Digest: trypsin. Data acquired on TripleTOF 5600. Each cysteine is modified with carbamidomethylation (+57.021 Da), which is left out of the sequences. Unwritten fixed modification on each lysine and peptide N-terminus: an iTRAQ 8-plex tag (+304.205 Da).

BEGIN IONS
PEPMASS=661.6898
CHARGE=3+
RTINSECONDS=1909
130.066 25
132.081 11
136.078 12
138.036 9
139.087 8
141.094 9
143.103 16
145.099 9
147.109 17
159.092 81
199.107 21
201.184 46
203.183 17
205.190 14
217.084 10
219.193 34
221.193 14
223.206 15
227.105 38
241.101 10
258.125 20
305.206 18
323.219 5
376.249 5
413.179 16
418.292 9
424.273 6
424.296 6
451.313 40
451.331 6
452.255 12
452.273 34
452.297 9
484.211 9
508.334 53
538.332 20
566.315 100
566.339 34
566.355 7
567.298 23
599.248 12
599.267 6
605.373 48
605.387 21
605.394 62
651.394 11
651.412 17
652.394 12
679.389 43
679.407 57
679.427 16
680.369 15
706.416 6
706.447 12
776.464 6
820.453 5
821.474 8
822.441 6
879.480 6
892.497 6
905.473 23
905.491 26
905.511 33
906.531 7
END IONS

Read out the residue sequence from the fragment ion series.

The neutral mass is 1982.048 Da for the 3+ precursor at m/z 661.6898.

y ions: C-terminus first, starting mass water plus a proton (19.018):
y1 451.313: +432.295 = K(+304.21)
y2 508.334: +57.021 = G
y3 605.394: +97.060 = P
y4 706.447: +101.053 = T
y5 821.474: +115.027 = a gap consistent with D
y6 892.497: +71.023 = A
How far from the last y ion to MH+? 1090.56 = residues left unassigned

b series, read from the N-terminus, beginning at a proton (1.007):
b1 452.273: +451.266 = F with the terminal +304.21
b2 566.315: +114.042 = N
b3 679.407: +113.092 = L/I
b4 776.464: +97.057 = P
b5 905.511: +129.047 = E

The complement of y 892.497 lies 186.05 from b 905.511: W

So far the sequence reads FNLPEWA[gap 115.027]TPGK, with masses in place of the unread parts. Each L may be isoleucine.

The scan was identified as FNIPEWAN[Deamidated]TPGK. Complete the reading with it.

115.027 Da is N[Deamidated], whose residues add up to 115.027.
The whole peptide comes to 1982.072 Da, against 1982.048 measured.

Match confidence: very high, 98%
Marked peaks: imm W 159.092; internal TP 199.107; internal WA 258.125; internal PEW 413.179; y1 451.313; b1 452.273; y2 508.334; a2 538.332; b2 566.315; internal PEWAN[Deamidated] 599.248; y3 605.394; a3 651.412; b3 679.407; y4 706.447; b4 776.464; y5 821.474; y6 892.497; b5 905.511